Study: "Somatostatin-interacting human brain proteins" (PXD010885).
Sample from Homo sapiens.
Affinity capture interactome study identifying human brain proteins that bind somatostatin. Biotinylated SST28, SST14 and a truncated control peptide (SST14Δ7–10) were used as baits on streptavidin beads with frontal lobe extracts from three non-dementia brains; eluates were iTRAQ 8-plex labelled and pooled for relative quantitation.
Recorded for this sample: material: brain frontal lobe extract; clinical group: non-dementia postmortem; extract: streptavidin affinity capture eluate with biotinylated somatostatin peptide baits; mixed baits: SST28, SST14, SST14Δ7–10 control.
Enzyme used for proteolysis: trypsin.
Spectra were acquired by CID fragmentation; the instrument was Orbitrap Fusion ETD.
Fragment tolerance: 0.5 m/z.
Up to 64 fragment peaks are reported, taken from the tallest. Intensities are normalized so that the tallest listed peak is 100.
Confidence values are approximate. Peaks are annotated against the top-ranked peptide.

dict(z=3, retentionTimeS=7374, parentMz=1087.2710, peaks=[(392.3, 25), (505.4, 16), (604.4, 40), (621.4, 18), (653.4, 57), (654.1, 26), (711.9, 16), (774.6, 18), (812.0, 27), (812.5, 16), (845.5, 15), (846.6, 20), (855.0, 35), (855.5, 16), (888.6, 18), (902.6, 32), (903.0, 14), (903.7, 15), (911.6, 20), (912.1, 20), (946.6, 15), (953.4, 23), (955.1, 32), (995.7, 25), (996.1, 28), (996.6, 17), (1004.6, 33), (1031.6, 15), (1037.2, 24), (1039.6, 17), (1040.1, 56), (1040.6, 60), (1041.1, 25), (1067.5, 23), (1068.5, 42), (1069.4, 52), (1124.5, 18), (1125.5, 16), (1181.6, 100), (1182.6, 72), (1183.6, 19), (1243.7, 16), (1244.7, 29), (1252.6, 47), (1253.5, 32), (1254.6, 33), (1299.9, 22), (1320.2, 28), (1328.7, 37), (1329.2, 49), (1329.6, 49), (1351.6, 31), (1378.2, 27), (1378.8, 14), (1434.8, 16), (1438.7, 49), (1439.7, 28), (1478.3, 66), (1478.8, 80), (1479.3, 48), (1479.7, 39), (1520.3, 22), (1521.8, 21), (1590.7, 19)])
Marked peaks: 621.4: y7, 953.4: y11, 1067.5: y13 +GG, 1124.5: y14 +G, 1181.6: y15 +G, 1252.6: y16 +A, 1351.6: y17 +V, 1438.7: y18 +S, 1243.7: y26^2+, 1328.7: y28^2+ +GL, 1378.2: y29^2+ +V, 1434.8: y30^2+ +L, 392.3: b1 +(+304.21)-S, 505.4: b2 +L, 604.4: b3 +V, 774.6: b5 +GL, 888.6: b7 +GG, 855.0: b12^2+, 955.1: b14^2+ +IS, 1004.6: b15^2+ +V, 1040.6: b16^2+ +A, 1068.5: b17^2+ +G, 995.7: b15-H2O^2+, 911.6: b13^2+ or y22-NH3^2+, 1125.5: y14 13C, 1182.6: y15 13C, 1253.5: y16 13C, 1439.7: y18 13C
Candidate peptides:
  (+304.21)-SLVGLGGTK(+304.21)SISISVAGGGGGFGAAGGFGGR 99%
Mods: an iTRAQ 8-plex tag on the N-terminus and an iTRAQ 8-plex tag on K9
Monoisotopic mass: 3258.7934 Da
Precursor mass error: -0.7 ppm
Share of listed intensity explained: 46%
Cleavages seen: 14 of 30
Taxon: Homo sapiens
Order not shown by the fragments: G4-L5, T8-S12, G21-A24, A25-R31